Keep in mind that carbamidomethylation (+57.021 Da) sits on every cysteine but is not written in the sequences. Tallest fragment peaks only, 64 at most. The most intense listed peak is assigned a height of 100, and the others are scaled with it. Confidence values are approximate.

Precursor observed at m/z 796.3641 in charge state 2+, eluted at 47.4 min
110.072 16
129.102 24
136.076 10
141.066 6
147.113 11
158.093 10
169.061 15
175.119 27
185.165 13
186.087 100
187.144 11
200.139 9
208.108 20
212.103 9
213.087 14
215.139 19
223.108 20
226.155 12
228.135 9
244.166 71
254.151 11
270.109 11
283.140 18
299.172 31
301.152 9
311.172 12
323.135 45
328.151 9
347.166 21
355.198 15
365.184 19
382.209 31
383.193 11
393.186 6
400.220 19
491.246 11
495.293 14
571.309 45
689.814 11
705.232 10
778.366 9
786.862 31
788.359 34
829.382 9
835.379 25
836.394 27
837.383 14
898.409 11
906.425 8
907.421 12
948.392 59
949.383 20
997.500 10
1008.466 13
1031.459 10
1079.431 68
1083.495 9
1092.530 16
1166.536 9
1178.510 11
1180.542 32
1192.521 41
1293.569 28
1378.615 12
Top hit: ANLTLMCGCPTEPK
Probability correct: 0.90
Other possibilities: none
Modified residues: only the fixed ones
Elemental formula: C65H110N18O22S3
Cleavages seen: 9 of 13
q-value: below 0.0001
Protein's organism: Myxococcus xanthus
Residues whose order the peaks leave open: A1-N2, G8-C9, P10-E12
Matched peaks:
| m/z | ion |
|---|---|
| 129.102 | y1-H2O |
| 147.113 | y1 |
| 158.093 | a2 |
| 169.061 | b2-NH3 |
| 186.087 | b2 |
| 187.144 | internal LT-CO |
| 200.139 | internal NL-CO |
| 215.139 | internal LT |
| 226.155 | y2-H2O |
| 228.135 | internal NL |
| 244.166 | y2 |
| 299.172 | b3 |
| 328.151 | internal PTE |
| 355.198 | y3-H2O |
| 382.209 | b4-H2O |
| 383.193 | b4-NH3 |
| 400.220 | b4 |
| 495.293 | b5-H2O |
| 571.309 | y5 |
| 788.359 | y7 |
| 948.392 | y8 |
| 1079.431 | y9 |
| 1192.521 | y10 |
| 1293.569 | y11 |

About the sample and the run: The biological material was derived from Myxococcus xanthus DK 1622. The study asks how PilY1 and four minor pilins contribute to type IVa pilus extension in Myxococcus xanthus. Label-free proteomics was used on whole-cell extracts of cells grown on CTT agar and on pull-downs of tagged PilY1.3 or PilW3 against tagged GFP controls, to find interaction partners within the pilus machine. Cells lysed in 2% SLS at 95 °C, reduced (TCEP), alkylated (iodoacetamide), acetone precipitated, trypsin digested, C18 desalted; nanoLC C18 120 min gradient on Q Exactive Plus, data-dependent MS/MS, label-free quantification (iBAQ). Conditions of this sample: strain: DK1622 derivative. Protease used: trypsin.